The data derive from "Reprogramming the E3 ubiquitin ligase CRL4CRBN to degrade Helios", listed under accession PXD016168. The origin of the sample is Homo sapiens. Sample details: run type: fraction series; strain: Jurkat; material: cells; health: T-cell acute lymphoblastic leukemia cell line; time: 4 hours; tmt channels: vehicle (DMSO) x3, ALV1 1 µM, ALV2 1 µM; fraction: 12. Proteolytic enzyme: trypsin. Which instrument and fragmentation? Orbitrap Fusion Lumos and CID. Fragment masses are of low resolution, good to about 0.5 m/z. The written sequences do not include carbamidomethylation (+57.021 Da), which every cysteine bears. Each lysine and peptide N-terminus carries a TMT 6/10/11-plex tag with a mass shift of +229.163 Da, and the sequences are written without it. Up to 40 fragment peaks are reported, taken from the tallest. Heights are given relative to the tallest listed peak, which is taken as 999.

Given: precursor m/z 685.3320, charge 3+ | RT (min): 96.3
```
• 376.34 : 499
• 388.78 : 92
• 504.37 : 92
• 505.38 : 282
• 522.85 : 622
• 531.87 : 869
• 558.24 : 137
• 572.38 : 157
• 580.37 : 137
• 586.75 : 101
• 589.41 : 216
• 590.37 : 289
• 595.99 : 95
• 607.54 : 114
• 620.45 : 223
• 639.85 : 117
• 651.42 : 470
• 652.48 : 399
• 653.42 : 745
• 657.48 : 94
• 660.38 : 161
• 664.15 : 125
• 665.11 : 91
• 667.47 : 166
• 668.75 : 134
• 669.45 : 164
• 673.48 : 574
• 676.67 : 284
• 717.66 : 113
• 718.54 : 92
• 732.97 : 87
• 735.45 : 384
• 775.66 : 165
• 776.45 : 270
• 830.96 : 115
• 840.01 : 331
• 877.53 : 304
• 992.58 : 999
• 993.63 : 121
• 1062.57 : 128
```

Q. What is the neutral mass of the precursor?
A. It is 2052.974 Da, since (m/z − 1.00728) × 3 gives that value.

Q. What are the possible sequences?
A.
* CSLWTDPTEDDEK | confident

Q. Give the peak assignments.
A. 376.34 y1, 505.38 y2, 531.87 y7++, 572.38 b3-H2O, 580.37 y8-H2O++, 589.41 y8++, 590.37 b3, 595.99 b8++, 620.45 y3, 639.85 y9++, 651.42 b9-H2O++, 660.38 b9++, 732.97 y10++, 735.45 y4, 775.66 b11++, 776.45 b4, 830.96 b12-H2O++, 840.01 b12++, 877.53 b5, 992.58 b6, 993.63 b6 M+1, 1062.57 y7

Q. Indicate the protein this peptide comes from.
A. E3 ubiquitin-protein ligase RNF216 (RNF216, Q9NWF9), residues 730 to 742.

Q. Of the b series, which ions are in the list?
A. b3, b4, b5, b6, b8, b9, b11 and b12.

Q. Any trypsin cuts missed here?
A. It has none.

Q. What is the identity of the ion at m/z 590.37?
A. Assignment for m/z 590.37: b3, i.e. the first 3 residues (CSL), charge 1+.